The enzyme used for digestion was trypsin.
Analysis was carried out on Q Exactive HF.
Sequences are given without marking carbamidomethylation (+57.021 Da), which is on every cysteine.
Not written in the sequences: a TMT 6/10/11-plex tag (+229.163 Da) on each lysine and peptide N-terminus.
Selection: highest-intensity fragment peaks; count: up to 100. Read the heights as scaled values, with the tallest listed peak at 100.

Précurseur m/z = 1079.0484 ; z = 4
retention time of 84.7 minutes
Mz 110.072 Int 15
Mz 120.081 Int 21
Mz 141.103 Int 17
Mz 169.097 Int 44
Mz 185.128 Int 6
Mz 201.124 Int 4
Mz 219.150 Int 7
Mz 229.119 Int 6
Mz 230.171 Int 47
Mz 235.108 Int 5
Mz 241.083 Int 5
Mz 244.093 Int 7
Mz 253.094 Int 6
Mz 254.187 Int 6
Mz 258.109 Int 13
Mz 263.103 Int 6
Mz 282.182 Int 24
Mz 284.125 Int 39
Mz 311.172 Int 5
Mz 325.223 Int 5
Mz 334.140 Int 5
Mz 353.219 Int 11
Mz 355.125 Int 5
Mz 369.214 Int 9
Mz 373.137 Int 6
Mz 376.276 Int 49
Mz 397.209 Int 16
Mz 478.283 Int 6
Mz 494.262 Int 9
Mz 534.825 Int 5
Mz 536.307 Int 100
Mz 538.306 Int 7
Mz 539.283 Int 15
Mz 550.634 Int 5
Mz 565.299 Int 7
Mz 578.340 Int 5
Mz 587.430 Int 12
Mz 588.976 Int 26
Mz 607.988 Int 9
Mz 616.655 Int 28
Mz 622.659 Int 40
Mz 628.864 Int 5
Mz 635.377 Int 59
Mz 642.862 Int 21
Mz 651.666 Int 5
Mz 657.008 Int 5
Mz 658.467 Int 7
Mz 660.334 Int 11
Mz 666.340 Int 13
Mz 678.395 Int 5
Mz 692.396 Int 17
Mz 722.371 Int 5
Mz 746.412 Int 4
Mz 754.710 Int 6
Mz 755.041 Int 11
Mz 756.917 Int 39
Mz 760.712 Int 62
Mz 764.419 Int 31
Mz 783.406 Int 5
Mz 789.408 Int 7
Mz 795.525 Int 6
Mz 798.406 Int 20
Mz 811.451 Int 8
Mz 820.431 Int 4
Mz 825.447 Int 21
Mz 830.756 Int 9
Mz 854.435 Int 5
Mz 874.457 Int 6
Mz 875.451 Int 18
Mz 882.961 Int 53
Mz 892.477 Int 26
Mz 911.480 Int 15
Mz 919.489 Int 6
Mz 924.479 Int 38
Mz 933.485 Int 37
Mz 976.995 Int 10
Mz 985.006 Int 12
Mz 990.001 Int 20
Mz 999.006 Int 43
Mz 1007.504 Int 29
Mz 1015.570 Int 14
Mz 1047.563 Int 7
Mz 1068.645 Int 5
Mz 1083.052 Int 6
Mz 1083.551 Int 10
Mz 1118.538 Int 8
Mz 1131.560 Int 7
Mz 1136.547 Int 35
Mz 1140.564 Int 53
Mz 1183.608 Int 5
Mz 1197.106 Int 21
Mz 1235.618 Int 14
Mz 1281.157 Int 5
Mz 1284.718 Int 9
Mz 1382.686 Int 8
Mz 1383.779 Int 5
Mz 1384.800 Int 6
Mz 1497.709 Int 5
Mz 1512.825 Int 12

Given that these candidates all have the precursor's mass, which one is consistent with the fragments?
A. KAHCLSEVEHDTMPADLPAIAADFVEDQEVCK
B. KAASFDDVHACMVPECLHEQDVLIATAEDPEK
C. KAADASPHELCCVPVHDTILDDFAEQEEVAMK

A (KAHCLSEVEHDTMPADLPAIAADFVEDQEVCK).

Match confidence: 99%
What each peak is:
| m/z | ion |
|---|---|
| 376.276 | y1 |
| 536.307 | y2 |
| 635.377 | y3 |
| 764.419 | y4 |
| 892.477 | y5 |
| 1007.504 | y6 |
| 1136.547 | y7 |
| 1235.618 | y8 |
| 1382.686 | y9 |
| 1497.709 | y10 |
| 587.430 | b1 |
| 658.467 | b2 |
| 795.525 | b3 |
| 478.283 | b4++ |
| 1068.645 | b5 |
| 534.825 | b5++ |
| 578.340 | b6++ |
| 1284.718 | b7 |
| 642.862 | b7++ |
| 1383.779 | b8 |
| 692.396 | b8++ |
| 1512.825 | b9 |
| 756.917 | b9++ |
| 825.447 | b10++ |
| 550.634 | b10+++ |
| 882.961 | b11++ |
| 588.976 | b11+++ |
| 933.485 | b12++ |
| 622.659 | b12+++ |
| 999.006 | b13++ |
| 666.340 | b13+++ |
| 1083.052 | b15++ |
| 722.371 | b15+++ |
| 1140.564 | b16++ |
| 760.712 | b16+++ |
| 1197.106 | b17++ |
| 798.406 | b17+++ |
| 830.756 | b18+++ |
| 1281.157 | b19++ |
| 854.435 | b19+++ |
| 746.412 | y4-H2O |
| 875.451 | y5-NH3 |
| 1118.538 | y7-H2O |
| 924.479 | b12-H2O++ |
| 990.001 | b13-H2O++ |
| 1131.560 | b16-H2O++ |
| 141.103 | internal PA-CO |
| 169.097 | internal PA |
| 185.128 | internal AI |
| 201.124 | internal LS |
| 229.119 | internal EV |
| 235.108 | internal DF-CO |
| 244.093 | internal DQ |
| 253.094 | internal HD |
| 258.109 | internal QE |
| 263.103 | internal DF |
| 282.182 | internal LPA |
| 284.125 | internal PAD |
| 334.140 | internal ADF |
| 353.219 | internal PAIA |
| 355.125 | internal EDQ-H2O |
| 373.137 | internal EDQ |
| 397.209 | internal PADL |
| 494.262 | internal PADLP |
| 539.283 | internal PAIAAD |
| 565.299 | internal PADLPA |
| 110.072 | immonium H |
| 120.081 | immonium F |
| 230.171 | cleaved tag |
| 1083.551 | b15++ iso1 |